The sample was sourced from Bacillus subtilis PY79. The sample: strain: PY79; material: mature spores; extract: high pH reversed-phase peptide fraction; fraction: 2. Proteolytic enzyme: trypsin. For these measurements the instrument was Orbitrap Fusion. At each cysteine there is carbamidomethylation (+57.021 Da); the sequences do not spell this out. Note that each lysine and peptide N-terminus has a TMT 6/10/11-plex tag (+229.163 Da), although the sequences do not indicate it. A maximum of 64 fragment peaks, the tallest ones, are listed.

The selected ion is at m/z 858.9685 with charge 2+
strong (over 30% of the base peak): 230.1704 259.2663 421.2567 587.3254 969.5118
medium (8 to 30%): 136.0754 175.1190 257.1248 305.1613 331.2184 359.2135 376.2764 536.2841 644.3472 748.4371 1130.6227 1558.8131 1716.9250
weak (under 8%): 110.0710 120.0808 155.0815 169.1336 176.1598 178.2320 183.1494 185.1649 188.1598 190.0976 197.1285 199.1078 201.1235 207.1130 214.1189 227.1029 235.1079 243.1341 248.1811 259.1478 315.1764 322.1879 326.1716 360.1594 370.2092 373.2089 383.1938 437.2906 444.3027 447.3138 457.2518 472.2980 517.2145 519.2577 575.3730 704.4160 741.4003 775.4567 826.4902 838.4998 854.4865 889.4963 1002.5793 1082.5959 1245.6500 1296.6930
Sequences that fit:
1. EIDGPIDIVN[Deamidated]VFR (almost certain, 99%)
Mods: deamidation on N10; Chemical formula: C75[13C]4H126N17[15N]O24; Precursor mass error: -4.2 ppm; Matched intensity: 53%; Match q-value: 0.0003; Order taken from the database: none
Peak identities:
120.0808 → imm(F)
155.0815 → int. GP
175.1190 → y(1)
230.1704 → intact tag
305.1613 → y(2)-NH3
322.1879 → y(2)
326.1716 → int. PID
331.2184 → a(1)
359.2135 → b(1)
383.1938 → int. IDGP
421.2567 → y(3)
444.3027 → a(2)
472.2980 → b(2)
519.2577 → y(4)-NH3
536.2841 → y(4)
587.3254 → b(3)
644.3472 → b(4)
741.4003 → b(5)
748.4371 → y(6)
826.4902 → a(6)
854.4865 → b(6)
969.5118 → b(7)
1082.5959 → b(8)
1130.6227 → y(10)
1245.6500 → y(11)
1296.6930 → b(10)